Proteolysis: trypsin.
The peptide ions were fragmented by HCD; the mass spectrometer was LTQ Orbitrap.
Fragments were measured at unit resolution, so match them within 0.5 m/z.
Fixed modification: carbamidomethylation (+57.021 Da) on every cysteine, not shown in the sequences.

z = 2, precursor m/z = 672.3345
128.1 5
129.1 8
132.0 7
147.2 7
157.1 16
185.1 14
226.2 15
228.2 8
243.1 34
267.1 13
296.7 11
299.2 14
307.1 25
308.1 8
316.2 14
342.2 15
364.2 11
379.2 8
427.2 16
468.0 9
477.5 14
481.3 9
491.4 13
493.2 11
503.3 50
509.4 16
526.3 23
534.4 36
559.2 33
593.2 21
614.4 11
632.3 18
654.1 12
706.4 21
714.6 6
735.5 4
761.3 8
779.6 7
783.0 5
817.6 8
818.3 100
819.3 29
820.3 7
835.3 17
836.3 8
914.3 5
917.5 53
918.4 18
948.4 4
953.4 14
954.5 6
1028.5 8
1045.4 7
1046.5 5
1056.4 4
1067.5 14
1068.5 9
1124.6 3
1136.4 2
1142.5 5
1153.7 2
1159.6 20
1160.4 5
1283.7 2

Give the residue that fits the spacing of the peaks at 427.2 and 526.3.
The spacing comes out at 99.1. That corresponds to valine (V), residue mass 99.1.

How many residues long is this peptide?
The peptide is 12 residues long.

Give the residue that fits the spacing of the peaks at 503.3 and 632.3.
The residue matching the gap of 129.0 is glutamate (E), residue mass 129.0.

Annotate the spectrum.
y1-H2O (129.1), y1 (147.2), a2 (157.1), b2 (185.1), b3 (299.2), y2 (307.1), b4 (427.2), y4 (503.3), b5-NH3 (509.4), b5 (526.3), y5 (632.3), y6 (761.3), y7 (818.3), y7 13C (819.3), y8 (917.5), y8 13C (918.4), y9-NH3 (1028.5), y9 (1045.4), y9 13C (1046.5), y10-NH3 (1142.5), y10 (1159.6), y10 13C (1160.4)

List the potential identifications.
ALNQVGEEPVCK
Estimated confidence: 99%
Could also be: none

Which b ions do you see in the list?
b2, b3, b4 and b5.